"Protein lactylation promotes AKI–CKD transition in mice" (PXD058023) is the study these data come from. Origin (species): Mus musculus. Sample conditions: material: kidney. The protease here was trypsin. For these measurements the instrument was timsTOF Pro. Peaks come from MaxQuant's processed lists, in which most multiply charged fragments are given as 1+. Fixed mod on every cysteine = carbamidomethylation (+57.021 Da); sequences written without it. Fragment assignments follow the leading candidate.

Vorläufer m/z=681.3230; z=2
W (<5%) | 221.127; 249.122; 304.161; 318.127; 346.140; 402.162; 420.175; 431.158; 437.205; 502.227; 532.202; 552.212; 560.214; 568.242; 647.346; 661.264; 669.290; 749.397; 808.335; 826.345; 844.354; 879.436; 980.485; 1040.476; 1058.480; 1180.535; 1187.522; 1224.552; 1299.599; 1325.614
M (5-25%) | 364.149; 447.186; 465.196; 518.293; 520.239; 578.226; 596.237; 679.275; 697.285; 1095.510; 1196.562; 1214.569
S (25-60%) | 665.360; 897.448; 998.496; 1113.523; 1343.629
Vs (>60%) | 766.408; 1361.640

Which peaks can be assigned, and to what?
221.13 = a2; 249.12 = b2; 304.16 = y2; 318.13 = internal TDT; 346.14 = b3-H2O; 364.15 = b3; 437.21 = a4; 447.19 = b4-H2O; 465.20 = b4; 518.29 = y3; 568.24 = a5; 578.23 = b5-H2O; 596.24 = b5; 647.35 = y4-H2O; 665.36 = y4; 669.29 = a6; 679.28 = b6-H2O; 697.29 = b6; 766.41 = y5; 826.35 = b7-H2O; 844.35 = b7; 879.44 = y6-H2O; 897.45 = y6; 980.49 = y7-H2O; 998.50 = y7; 1040.48 = b8-H2O; 1058.48 = b8; 1095.51 = y8-H2O; 1113.52 = y8; 1187.52 = b9; 1196.56 = y9-H2O; 1214.57 = y9; 1361.64 = prec

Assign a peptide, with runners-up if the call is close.
#1 FTDTMTFK[+86.0368]ER	fairly high

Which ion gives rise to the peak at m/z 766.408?
You are looking at y5 at m/z 766.408, which corresponds to the last 5 residues (TFKER), charge 1+.

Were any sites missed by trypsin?
Missed sites: 0.

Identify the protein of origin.
UDP-glucuronosyltransferase 1A7 (Ugt1a7, Q6ZQM8), residues 198 to 207.

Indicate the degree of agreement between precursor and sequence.
The computed m/z is 681.3239; the error is therefore -1.4 ppm.